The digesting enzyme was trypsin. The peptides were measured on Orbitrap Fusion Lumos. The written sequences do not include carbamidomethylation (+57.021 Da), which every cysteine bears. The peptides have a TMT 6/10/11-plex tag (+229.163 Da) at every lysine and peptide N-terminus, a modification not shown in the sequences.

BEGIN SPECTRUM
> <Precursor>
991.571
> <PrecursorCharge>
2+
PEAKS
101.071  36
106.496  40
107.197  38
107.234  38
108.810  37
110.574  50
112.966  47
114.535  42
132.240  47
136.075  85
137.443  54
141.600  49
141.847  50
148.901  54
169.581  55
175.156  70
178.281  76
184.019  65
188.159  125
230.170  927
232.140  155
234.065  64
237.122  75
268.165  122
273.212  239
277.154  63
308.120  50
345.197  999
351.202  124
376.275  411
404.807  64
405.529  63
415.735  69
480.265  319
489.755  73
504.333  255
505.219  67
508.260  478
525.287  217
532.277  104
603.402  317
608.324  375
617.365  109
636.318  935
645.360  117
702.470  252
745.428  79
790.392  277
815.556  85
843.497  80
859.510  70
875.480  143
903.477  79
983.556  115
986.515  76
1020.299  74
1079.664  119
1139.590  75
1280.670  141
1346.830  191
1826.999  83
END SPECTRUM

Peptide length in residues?
It has 13 residues.

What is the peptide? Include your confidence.
- DYQPGITYIVVQK	confident, 99%

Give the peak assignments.
m/z 101.071: immonium Q
m/z 136.075: immonium Y
m/z 230.170: tag ion
m/z 268.165: int. PGI
m/z 277.154: int. YI
m/z 345.197: b1
m/z 376.275: y1
m/z 480.265: a2
m/z 504.333: y2
m/z 508.260: b2
m/z 532.277: int. PGITY
m/z 603.402: y3
m/z 608.324: a3
m/z 636.318: b3
m/z 645.360: int. PGITYI
m/z 702.470: y4
m/z 790.392: b5
m/z 815.556: y5
m/z 875.480: a6
m/z 903.477: b6
m/z 986.515: b7-H2O
m/z 1079.664: y7
m/z 1280.670: b9
m/z 1346.830: y10

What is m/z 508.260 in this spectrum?
The peak at m/z 508.260 is the ion b2, which here means the first 2 residues (DY), charge 1+.

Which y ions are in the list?
y1, y2, y3, y4, y5, y7 and y10.